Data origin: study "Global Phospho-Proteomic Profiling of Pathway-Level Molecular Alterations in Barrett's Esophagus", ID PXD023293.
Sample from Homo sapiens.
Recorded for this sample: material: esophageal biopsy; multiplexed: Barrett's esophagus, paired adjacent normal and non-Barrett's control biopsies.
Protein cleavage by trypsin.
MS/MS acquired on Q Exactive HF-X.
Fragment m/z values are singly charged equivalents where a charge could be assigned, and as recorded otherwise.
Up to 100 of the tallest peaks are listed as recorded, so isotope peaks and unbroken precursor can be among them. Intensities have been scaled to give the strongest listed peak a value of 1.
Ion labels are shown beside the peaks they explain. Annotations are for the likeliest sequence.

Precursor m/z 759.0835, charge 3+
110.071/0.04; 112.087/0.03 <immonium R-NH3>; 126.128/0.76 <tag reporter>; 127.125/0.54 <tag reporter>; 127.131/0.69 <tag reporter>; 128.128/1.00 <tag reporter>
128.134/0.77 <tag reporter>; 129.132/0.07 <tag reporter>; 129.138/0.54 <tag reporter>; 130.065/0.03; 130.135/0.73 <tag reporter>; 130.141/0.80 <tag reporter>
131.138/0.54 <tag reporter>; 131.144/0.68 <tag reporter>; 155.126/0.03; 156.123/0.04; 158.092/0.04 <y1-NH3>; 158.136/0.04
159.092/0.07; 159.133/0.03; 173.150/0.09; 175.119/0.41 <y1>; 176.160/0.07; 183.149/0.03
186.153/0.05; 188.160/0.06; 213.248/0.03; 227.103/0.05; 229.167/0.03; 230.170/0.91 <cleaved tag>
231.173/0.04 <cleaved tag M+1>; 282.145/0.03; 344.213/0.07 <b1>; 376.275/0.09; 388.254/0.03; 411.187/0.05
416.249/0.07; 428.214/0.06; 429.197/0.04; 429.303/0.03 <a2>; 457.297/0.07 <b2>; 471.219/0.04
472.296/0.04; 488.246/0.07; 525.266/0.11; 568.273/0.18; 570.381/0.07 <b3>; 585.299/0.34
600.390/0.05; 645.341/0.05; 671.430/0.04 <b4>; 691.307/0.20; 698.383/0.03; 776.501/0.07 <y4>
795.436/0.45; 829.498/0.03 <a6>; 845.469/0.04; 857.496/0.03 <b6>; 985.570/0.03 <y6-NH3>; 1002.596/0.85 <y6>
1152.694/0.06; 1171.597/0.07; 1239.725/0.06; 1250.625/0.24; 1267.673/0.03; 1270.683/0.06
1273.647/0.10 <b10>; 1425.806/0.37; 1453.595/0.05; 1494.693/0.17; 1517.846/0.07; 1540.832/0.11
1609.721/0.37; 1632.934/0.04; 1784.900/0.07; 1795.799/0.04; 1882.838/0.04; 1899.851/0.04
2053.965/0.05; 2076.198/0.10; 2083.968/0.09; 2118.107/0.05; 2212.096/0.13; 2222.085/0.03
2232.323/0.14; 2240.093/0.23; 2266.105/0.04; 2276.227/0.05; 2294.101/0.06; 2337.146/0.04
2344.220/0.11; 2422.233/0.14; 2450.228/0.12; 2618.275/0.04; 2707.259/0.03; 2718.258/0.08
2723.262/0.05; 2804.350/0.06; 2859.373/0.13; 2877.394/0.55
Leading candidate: [TMT6plex]-NLLTGETEADPEMIK[TMT6plex]R (confident, 99%)
PTMs: a TMT 6/10/11-plex tag on the N-terminus and a TMT 6/10/11-plex tag on K15
Formula: C92[13C]8H169N23[15N]2O32S
Monoisotopic mass: 2274.2295 Da
Error: -0.4 ppm
Share of listed intensity explained: 59%
Cleavages seen: 8 of 15
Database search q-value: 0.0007
Residues whose order the peaks leave open: G5-E6, T7-D10, P11-E12, M13-K15